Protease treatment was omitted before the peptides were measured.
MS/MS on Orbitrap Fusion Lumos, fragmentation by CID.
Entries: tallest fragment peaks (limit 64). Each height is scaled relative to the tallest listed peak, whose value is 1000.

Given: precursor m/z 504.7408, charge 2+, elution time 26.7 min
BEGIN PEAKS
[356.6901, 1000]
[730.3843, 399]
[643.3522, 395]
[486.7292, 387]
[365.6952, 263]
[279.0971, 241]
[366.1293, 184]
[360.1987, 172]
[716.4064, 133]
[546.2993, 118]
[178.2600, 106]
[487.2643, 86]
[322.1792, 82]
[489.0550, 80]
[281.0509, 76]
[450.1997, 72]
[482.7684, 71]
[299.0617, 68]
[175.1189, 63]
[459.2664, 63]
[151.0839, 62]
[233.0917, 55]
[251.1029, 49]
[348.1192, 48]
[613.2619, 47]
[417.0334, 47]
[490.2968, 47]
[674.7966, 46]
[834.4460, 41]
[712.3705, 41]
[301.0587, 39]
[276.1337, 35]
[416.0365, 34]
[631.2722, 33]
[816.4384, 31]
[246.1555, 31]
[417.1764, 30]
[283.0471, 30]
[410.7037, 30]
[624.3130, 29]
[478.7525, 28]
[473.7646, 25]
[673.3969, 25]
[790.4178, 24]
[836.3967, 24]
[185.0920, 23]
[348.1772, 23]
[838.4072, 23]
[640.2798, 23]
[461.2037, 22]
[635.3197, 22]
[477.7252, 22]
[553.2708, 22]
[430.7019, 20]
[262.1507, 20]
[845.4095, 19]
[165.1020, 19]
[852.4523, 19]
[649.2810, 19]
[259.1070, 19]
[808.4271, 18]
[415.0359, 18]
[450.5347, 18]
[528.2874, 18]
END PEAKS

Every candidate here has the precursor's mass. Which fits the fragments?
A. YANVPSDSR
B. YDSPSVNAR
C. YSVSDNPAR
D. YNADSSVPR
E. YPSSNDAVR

Selected: B, YDSPSVNAR.

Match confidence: confident
Ions assigned:
y1+ 175.1189
internal SP 185.0920
y2+ 246.1555
a2+ 251.1029
b2+ 279.0971
y6++ 322.1792
b3-H2O+ 348.1192
y7-H2O++ 356.6901
y3+ 360.1987
y7++ 365.6952
b3+ 366.1293
y4+ 459.2664
y5-H2O+ 528.2874
y5+ 546.2993
b6-H2O+ 631.2722
y6+ 643.3522
b6+ 649.2810
y7-H2O+ 712.3705
y7+ 730.3843
y8+ 845.4095